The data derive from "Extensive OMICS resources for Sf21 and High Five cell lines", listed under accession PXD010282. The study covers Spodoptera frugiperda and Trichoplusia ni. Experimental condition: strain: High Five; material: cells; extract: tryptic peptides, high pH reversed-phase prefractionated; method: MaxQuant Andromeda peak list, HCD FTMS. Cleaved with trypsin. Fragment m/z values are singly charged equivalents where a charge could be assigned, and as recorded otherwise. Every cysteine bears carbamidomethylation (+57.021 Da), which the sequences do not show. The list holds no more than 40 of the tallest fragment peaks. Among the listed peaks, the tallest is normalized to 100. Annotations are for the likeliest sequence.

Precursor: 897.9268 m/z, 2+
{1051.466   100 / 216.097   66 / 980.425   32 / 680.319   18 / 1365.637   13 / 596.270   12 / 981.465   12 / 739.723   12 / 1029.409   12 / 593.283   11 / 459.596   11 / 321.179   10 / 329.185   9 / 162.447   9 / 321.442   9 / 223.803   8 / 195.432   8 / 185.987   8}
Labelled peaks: 216.097 [b2+], 321.179 [y3+], 329.185 [b3+], 593.283 [y6+], 680.319 [y7+], 980.425 [y10+], 1051.466 [y11+], 1365.637 [y14+]
Putative IDs:
#1 TNLTNSLAGNESGSQSSK (fairly high, 90%)
Theoretical neutral mass: 1793.8391 Da | Precursor mass error: -0.1 ppm | Backbone bonds with an ion: 8 of 17 | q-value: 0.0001 | Protein: Uncharacterized protein LOC113504293 isoform X1 (LOC113504293, A0A7E5WNM7) | Location: 61-78 | Measured neutral mass: 1793.839 Da | Order taken from the database: T1-N2, N5-L7, G9-E11, G13-Q15, S16-K18